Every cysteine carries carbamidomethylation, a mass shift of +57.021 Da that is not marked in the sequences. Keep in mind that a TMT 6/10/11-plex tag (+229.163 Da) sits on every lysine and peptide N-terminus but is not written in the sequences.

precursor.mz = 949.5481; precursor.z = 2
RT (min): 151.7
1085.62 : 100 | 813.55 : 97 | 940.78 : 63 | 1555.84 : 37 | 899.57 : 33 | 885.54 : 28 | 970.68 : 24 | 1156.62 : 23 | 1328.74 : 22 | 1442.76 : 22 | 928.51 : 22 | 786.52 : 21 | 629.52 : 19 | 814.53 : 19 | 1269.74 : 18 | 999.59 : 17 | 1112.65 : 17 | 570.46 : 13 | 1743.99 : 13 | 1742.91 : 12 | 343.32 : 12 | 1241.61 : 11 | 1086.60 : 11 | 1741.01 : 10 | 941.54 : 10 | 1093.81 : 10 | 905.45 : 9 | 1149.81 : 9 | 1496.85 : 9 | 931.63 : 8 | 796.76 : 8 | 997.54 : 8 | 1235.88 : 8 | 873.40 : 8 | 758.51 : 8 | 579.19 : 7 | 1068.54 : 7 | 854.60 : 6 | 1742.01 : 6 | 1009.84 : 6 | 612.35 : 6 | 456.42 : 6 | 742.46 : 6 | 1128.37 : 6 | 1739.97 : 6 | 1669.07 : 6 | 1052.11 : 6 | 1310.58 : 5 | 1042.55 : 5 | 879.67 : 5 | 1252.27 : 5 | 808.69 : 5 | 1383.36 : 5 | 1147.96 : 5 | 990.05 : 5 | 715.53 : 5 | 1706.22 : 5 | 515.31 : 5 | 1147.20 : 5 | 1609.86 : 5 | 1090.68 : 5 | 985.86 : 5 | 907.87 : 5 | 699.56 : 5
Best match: LLNSELADALGGLLNR
Estimated probability: 0.99
Modified residues: only the fixed ones
Precursor error: -1.0 ppm
Share of listed intensity explained: 70%
Bonds covered: 13 of 15
Protein match: Methionine--tRNA ligase, mitochondrial (MARS2, Q96GW9)
Organism: Homo sapiens
Neutral mass: 1897.082 Da
Stretches of unproven order: N15-R16
What each peak is: 343.32 (b1), 456.42 (b2), 515.31 (y4), 570.46 (b3), 629.52 (y6 or a4), 742.46 (y7), 758.51 (a5), 786.52 (b5), 813.55 (y8), 814.53 (y8 isotope), 899.57 (b6), 928.51 (y9), 940.78 (p-H2O 2+), 970.68 (b7), 999.59 (y10), 1068.54 (b8-NH3), 1085.62 (b8), 1086.60 (b8 isotope), 1112.65 (y11), 1156.62 (b9), 1241.61 (y12), 1269.74 (b10), 1328.74 (y13), 1442.76 (y14), 1496.85 (b13), 1555.84 (y15), 1609.86 (b14)

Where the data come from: organism=Homo sapiens. Digestion protease: trypsin. Note that the data were acquired on Orbitrap Fusion Lumos with CID fragmentation. Fragment m/z values are accurate only to about 0.5.